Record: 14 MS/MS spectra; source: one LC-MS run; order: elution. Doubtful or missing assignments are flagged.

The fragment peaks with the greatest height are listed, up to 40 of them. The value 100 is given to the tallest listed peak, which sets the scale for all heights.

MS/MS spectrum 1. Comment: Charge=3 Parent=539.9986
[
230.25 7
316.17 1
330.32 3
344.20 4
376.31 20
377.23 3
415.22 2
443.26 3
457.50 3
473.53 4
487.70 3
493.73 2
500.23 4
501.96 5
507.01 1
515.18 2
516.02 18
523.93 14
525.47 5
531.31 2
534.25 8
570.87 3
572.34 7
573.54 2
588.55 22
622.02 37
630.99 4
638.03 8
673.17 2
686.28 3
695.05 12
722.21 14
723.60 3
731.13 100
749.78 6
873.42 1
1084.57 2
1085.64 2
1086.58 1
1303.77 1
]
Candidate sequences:
* (tmt)-NVETK(tmt)PDK(tmt) (confidence 90%)
Molecular formula: C63[13C]12H127N14[15N]3O21 | Bonds covered: 6 of 7 | Stretches of unproven order: P6-D7
Assignments:
344.20 → b1
376.31 → y1
377.23 → y1 isotope
443.26 → b2
473.53 → y4(2+)
516.02 → b5(2+)
523.93 → y5(2+)
534.25 → precursor-H2O(3+)
572.34 → b3
573.54 → b3 isotope
588.55 → y6(2+)
622.02 → b7(2+)
638.03 → y7(2+)

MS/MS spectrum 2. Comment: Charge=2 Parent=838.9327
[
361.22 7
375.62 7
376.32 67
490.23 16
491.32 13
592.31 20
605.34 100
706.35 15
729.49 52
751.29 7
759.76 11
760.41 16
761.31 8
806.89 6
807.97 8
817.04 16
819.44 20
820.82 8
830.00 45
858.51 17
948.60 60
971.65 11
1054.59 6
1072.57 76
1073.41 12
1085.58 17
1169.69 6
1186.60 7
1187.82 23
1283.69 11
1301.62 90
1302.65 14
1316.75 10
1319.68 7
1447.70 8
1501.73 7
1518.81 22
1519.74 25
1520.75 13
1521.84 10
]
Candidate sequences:
* (tmt)-MEDTLEHTDK(tmt) (confidence 99%)
Molecular formula: C65[13C]8H119N15[15N]2O25S | Bonds covered: 9 of 9 | Stretches of unproven order: none
Assignments:
361.22 → b1
376.32 → y1
490.23 → b2
491.32 → y2
592.31 → y3
605.34 → b3
706.35 → b4
729.49 → y4
819.44 → b5
830.00 → precursor-H2O(2+)
858.51 → y5
948.60 → b6
971.65 → y6
1054.59 → y7-H2O
1072.57 → y7
1073.41 → y7 isotope
1085.58 → b7
1169.69 → y8-H2O
1186.60 → b8
1187.82 → y8
1283.69 → b9-H2O
1301.62 → b9
1302.65 → b9 isotope
1316.75 → y9

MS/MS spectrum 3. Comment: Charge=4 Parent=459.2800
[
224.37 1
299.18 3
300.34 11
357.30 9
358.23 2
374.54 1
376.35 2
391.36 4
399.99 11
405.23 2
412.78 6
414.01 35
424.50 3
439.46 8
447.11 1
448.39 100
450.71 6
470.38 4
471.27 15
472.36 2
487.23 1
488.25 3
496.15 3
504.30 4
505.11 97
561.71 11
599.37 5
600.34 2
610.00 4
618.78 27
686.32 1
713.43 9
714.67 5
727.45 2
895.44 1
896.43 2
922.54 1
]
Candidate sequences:
* (tmt)-LLLLRGPQDGGPGRR (confidence 35%)
* (tmt)-QELLRQFRTGK(tmt) (confidence 5%)
Assignments (top candidate):
300.34 → y6(2+)
412.78 → y8-H2O(2+)
448.39 → b6(2+)
470.38 → y9(2+)
599.37 → y6
600.34 → y6 isotope
618.78 → b9(2+)

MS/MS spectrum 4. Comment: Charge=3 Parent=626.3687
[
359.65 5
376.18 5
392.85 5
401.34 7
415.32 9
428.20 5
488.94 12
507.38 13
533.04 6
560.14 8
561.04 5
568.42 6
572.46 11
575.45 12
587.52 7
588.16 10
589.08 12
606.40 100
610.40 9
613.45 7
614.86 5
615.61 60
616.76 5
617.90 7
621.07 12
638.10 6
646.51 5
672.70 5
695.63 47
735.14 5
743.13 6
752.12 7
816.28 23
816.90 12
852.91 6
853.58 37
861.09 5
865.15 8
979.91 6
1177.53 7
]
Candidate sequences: unidentified

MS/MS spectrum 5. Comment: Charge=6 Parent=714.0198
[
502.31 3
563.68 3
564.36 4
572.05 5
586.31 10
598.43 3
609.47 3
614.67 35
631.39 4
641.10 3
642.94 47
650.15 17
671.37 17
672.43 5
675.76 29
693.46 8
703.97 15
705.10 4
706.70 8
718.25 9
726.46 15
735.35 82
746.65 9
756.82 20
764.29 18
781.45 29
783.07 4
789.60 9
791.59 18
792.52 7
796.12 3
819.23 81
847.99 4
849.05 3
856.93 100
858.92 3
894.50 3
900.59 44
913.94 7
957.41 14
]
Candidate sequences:
* (tmt)-AQPNHDPNTHHC(cam)LC(cam)GADADLIMLGLATHEPNFTIIR (confidence 90%)
Molecular formula: C181[13C]4H289N54[15N]O56S3 | Bonds covered: 5 of 35 | Stretches of unproven order: A1-H10, H11-M22, L23-L25, T27-F32, T33-R36
Assignments:
502.31 → y4
614.67 → y10(2+)
631.39 → y5-H2O
650.15 → y11(2+)
671.37 → b10(2+)
791.59 → y14(2+)

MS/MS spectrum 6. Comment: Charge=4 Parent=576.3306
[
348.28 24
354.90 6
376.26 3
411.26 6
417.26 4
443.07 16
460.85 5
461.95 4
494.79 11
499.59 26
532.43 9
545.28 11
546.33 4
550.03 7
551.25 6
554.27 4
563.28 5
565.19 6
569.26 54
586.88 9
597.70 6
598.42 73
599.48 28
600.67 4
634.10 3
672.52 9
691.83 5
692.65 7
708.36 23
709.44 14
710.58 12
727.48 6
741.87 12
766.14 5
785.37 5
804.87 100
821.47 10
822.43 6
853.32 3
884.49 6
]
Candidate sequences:
* (tmt)-TGPLPPGPPPEIVIYQELR (confidence 90%)
Molecular formula: C105[13C]4H173N24[15N]O29 | Bonds covered: 8 of 18 | Stretches of unproven order: T1-L4, P6-G7, P8-I12, E17-R19
Assignments:
348.28 → b5(2+)
411.26 → y6(2+)
417.26 → y3
460.85 → y7(2+)
545.28 → y4
546.33 → y4 isotope
598.42 → b4
599.48 → b4 isotope
708.36 → y5
709.44 → y5 isotope
727.48 → y12(2+)
741.87 → b13(2+)
804.87 → y14(2+)
821.47 → y6
822.43 → y6 isotope

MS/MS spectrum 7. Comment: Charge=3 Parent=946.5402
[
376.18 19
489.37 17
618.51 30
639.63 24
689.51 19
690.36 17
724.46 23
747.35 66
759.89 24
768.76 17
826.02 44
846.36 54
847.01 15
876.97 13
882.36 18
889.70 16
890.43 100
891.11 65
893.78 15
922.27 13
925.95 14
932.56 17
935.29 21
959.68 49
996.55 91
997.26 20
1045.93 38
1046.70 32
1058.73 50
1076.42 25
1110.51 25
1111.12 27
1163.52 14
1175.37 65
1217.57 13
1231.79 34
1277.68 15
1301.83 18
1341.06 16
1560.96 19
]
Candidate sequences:
* (tmt)-DGK(tmt)YELLTSANEVIVEEIK(tmt) (confidence 99%)
Molecular formula: C119[13C]12H216N25[15N]3O40 | Bonds covered: 10 of 18 | Stretches of unproven order: D1-L7, T8-A10
Assignments:
376.18 → y1
489.37 → y2
618.51 → y3
639.63 → b7(2+)
724.46 → b9-H2O(2+)
747.35 → y4
768.76 → b10(2+)
826.02 → b11(2+)
846.36 → y5
890.43 → b12(2+)
959.68 → y6
996.55 → b14(2+)
1045.93 → b15(2+)
1058.73 → y7
1110.51 → b16(2+)
1175.37 → b17(2+)
1231.79 → b18(2+)
1277.68 → b7
1301.83 → y9
1560.96 → y12

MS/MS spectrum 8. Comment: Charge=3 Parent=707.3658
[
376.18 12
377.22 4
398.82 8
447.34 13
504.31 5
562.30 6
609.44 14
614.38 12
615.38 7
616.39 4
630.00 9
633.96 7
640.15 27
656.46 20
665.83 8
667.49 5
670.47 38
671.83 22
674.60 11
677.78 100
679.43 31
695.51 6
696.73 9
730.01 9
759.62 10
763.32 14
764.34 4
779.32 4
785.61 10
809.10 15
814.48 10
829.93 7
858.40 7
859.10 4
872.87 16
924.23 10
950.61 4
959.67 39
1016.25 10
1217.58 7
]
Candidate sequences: no confident match

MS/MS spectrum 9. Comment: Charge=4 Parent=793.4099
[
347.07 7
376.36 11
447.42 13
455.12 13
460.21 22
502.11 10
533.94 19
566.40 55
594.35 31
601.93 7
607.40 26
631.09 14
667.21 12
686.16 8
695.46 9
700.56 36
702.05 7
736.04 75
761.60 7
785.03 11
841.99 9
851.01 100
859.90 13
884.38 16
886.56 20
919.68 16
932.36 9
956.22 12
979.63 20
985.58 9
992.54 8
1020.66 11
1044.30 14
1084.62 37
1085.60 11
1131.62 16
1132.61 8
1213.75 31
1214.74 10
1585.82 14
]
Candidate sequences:
* (tmt)-VWGNVVTVEWADPVEEPDPEVM(ox)AK(tmt) (confidence 99%)
Molecular formula: C138[13C]8H222N30[15N]2O44S | Bonds covered: 13 of 23 | Stretches of unproven order: V1-T7, D12-V14, P17-D18, P19-E20
Assignments:
347.07 → y4(2+)
376.36 → y1
447.42 → y2
460.21 → y6(2+)
566.40 → y8(2+)
594.35 → y3
607.40 → b9(2+)
631.09 → y9(2+)
695.46 → y10(2+)
700.56 → b10(2+)
736.04 → b11(2+)
841.99 → b13(2+) or y13-H2O(2+)
851.01 → y13(2+)
886.56 → y14(2+)
919.68 → y6
956.22 → b15(2+)
979.63 → y15(2+)
985.58 → b7
1020.66 → b16(2+)
1044.30 → y16(2+)
1084.62 → b8
1085.60 → b8 isotope
1131.62 → y8
1132.61 → y8 isotope
1213.75 → b9
1214.74 → b9 isotope
1585.82 → y12 or b12

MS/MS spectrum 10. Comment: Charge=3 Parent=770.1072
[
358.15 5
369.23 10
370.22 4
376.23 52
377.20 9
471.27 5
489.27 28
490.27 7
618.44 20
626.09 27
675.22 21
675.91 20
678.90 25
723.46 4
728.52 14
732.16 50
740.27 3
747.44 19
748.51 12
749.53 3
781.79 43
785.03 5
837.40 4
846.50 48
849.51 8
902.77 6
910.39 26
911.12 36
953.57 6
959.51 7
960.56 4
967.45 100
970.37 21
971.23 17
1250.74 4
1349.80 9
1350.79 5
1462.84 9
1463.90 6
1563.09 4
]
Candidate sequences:
* (tmt)-YELLTSANEVIVEEIK(tmt) (confidence 99%)
Molecular formula: C99[13C]8H176N20[15N]2O33 | Bonds covered: 8 of 15 | Stretches of unproven order: Y1-T5, S6-E9
Assignments:
376.23 → y1
377.20 → y1 isotope
489.27 → y2
490.27 → y2 isotope
618.44 → y3
626.09 → b9(2+)
675.22 → b10(2+)
732.16 → b11(2+)
747.44 → y4
781.79 → b12(2+)
846.50 → y5
849.51 → b5
910.39 → b14(2+)
959.51 → y6
960.56 → y6 isotope
967.45 → b15(2+)
1250.74 → b9
1349.80 → b10
1350.79 → b10 isotope
1462.84 → b11
1463.90 → b11 isotope

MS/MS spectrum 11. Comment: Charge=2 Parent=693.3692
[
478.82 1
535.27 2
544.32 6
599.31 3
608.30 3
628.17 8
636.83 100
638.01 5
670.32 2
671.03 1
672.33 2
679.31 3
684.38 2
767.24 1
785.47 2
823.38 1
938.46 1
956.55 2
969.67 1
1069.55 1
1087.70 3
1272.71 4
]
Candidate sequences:
* (tmt)-SEPQNLGGAAGR (confidence 55%)
Assignments:
535.27 → y11(2+)
684.38 → precursor-H2O(2+)
785.47 → b5
938.46 → b7-NH3

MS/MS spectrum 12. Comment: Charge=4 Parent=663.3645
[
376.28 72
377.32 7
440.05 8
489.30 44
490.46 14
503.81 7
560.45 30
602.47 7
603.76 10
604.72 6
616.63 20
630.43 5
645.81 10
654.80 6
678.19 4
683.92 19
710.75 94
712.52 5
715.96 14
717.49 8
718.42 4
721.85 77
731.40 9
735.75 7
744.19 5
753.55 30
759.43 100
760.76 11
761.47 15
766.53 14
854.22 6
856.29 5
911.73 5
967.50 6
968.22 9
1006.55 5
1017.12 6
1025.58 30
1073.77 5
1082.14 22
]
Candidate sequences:
* (tmt)-MC(cam)PIFQISNVTGENLDLLK(tmt) (confidence 99%)
Molecular formula: C112[13C]8H198N26[15N]2O34S2 | Bonds covered: 11 of 18 | Stretches of unproven order: M1-P3, F5-Q6, S8-V10, E13-L15
Assignments:
376.28 → y1
377.32 → y1 isotope
489.30 → y2
490.46 → y2 isotope
560.45 → b7(2+)
602.47 → y3
616.63 → y9(2+)
710.75 → b10(2+)
717.49 → y4
718.42 → y4 isotope
731.40 → b4
760.76 → b11(2+)
766.53 → y12(2+)
967.50 → b15(2+)
1006.55 → b6
1017.12 → y16(2+)
1073.77 → y7

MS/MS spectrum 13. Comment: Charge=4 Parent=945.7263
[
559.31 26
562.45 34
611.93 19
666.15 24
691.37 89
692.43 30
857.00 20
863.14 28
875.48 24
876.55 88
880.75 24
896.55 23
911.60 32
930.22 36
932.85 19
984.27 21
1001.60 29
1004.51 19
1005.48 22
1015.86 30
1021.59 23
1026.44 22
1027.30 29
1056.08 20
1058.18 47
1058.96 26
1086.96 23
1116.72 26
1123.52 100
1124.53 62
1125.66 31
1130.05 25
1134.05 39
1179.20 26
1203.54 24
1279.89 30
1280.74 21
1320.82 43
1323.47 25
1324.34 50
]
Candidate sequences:
* (tmt)-GQLYPFSLSSDVQVATFTLTNSAPMTQSFQER (confidence 60%)
Assignments:
562.45 → y9(2+)
666.15 → y5
691.37 → b4
692.43 → b4 isotope
1004.51 → b7-H2O
1005.48 → b7-NH3
1015.86 → y18(2+)
1026.44 → y8
1056.08 → y19-H2O(2+)
1123.52 → y9
1124.53 → y9 isotope
1279.89 → y23(2+)
1323.47 → y24(2+)

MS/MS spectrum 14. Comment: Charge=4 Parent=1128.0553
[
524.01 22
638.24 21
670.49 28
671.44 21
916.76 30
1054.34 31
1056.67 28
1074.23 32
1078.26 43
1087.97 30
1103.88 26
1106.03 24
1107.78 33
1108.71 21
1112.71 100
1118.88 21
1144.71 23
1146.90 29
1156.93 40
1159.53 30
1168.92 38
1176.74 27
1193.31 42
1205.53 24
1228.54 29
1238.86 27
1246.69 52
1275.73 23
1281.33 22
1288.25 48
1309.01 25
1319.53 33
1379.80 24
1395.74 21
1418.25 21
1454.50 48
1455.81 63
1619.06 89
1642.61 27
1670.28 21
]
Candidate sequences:
* (tmt)-NYQFFIGENMNPDGM(ox)VALLDYREDGVTPYMIFFK(tmt) (confidence 30%)
* (tmt)-NYQFFIGENM(ox)NPDGMVALLDYREDGVTPYMIFFK(tmt) (confidence 25%)
Assignments (top candidate):
638.24 → y8(2+)
670.49 → y3
916.76 → y13(2+)
1056.67 → y25(3+)
1087.97 → b17(2+)
1156.93 → y28(3+)
1159.53 → y17-H2O(2+)
1168.92 → y17(2+)
1228.54 → b8
1275.73 → y8

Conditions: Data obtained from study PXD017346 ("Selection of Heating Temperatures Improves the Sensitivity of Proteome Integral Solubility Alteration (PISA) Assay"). The sample was taken from Homo sapiens. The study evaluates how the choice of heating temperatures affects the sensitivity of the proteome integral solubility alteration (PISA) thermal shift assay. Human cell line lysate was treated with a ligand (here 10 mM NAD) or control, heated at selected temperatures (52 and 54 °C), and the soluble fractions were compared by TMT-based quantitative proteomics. The sample: material: cell line lysate. The protease here was trypsin. Run on Orbitrap Fusion, fragmented with CID. Fragment masses are of low resolution, good to about 0.5 m/z.